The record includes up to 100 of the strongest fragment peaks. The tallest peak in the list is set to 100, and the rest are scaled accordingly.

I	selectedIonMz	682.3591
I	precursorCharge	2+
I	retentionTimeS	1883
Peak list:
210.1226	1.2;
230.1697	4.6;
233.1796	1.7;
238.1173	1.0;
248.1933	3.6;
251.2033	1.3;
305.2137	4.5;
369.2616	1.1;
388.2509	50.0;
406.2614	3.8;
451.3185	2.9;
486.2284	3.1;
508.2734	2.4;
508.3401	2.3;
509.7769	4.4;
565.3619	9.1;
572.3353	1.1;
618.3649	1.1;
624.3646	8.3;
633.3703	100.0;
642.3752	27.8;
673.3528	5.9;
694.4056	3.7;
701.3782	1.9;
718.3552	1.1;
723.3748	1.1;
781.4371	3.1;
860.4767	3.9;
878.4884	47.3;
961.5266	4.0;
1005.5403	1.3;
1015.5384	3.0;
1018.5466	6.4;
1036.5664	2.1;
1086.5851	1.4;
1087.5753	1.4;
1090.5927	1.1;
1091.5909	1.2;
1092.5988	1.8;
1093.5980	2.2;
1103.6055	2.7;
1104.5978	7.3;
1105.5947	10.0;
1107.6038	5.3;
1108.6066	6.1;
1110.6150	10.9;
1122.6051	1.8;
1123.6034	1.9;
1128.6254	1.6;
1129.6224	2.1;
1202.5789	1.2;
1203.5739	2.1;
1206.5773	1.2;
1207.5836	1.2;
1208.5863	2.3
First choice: [+304.2071]-T[+79.9663]PSEGGK[+304.2071]
Est. probability: 99%
Elemental formula: C43[13C]14H97N10[15N]4O21P | Calculated mass: 1362.7041 Da | Precursor error: -0.4 ppm | Source protein: Peroxisomal multifunctional enzyme type 2 (HSD17B4, P51659) | Observed mass: 1362.704 Da | Stretches of unproven order: none
Matched peaks: tag ion 305.2137; y1 451.3185; b1 486.2284; y2 508.3401; y3 565.3619; b3-H3PO4 572.3353; prec-H3PO4++ 633.3703; prec-H2O++ 673.3528; y4 694.4056; b4-H3PO4 701.3782; y5 781.4371; y6-H2O 860.4767; y6 878.4884

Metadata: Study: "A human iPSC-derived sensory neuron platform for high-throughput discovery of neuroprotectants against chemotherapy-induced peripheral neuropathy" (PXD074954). organism=Homo sapiens. Sample details: run type: fraction series; extract: Fe-NTA phosphopeptide enrichment; fraction: 24. The peptides come from proteins digested with trypsin. The peptide ions were fragmented by HCD; the mass spectrometer was Orbitrap Ascend.